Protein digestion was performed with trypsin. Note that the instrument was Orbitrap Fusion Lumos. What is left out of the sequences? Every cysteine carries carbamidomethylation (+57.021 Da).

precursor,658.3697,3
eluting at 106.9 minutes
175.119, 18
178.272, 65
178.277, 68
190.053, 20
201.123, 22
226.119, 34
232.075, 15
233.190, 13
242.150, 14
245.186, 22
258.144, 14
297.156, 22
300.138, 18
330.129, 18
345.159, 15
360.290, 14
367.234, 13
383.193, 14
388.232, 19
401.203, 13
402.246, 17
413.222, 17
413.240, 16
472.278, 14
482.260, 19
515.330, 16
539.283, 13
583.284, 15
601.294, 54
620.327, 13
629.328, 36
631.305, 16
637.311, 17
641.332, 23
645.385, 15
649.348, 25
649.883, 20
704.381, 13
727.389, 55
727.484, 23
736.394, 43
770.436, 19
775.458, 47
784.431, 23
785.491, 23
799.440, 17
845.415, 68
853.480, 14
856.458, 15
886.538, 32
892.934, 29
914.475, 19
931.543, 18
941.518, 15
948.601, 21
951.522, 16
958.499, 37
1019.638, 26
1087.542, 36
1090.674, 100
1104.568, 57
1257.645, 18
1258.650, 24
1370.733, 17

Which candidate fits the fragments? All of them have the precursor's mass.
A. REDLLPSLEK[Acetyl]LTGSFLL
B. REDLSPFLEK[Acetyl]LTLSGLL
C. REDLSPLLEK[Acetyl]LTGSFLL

Choose B, REDLSPFLEK[Acetyl]LTLSGLL.

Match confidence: 90%
Assignments: 245.19 y2, 258.14 int. LSG, 413.24 int. LEK[Acetyl], 583.28 b5-H2O, 601.29 b5, 620.33 b10-H2O++, 629.33 b10++, 727.39 b12-H2O++, 736.39 b12++, 845.42 b7, 958.50 b8, 1087.54 b9, 1257.65 b10, 1258.65 b10 13C, 1370.73 b11